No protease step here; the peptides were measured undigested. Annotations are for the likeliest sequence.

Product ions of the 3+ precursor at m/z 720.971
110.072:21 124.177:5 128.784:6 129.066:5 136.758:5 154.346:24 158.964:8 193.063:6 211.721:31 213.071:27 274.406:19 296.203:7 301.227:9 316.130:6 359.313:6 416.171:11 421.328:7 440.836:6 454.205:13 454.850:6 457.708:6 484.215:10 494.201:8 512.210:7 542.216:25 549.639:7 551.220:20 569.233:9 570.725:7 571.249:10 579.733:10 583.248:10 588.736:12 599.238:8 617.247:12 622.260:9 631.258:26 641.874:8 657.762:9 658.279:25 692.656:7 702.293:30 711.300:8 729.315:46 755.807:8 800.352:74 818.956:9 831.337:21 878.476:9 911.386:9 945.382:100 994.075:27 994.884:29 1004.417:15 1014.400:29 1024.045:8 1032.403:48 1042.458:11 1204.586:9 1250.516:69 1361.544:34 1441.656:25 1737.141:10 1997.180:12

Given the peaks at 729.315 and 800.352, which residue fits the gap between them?
The residue mass of alanine (A) is 71.037, which matches the gap of 71.037.

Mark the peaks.
  484.215 y(4)+
  571.249 y(5)+
  658.279 y(6)+
  729.315 y(7)+
  800.352 y(8)+
  1042.458 y(11)+
  494.201 b(5)+
  631.258 b(6)+
  316.130 b(6)++
  702.293 b(7)+
  831.337 b(8)+
  416.171 b(8)++
  945.382 b(9)+
  1032.403 b(10)+
  588.736 b(12)++
  617.247 b(13)++
  1361.544 b(14)+
  711.300 y(7)-H2O+
  911.386 y(9)-NH3+
  1014.400 b(10)-H2O+
  551.220 b(11)-H2O++
  579.733 b(12)-H2O++
  1004.417 a(10)+
  110.072 Imm-H

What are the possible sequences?
#1 [Gln->pyro-Glu]-QSGTHHAENSSGGQAASSHEQA, 99%

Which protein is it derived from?
Filaggrin (FLG, P20930), residues 2301 to 2322.

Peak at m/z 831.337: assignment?
The annotation at m/z 831.337 is b(8)+, which stands for the first 8 residues (QSGTHHAE), charge 1+.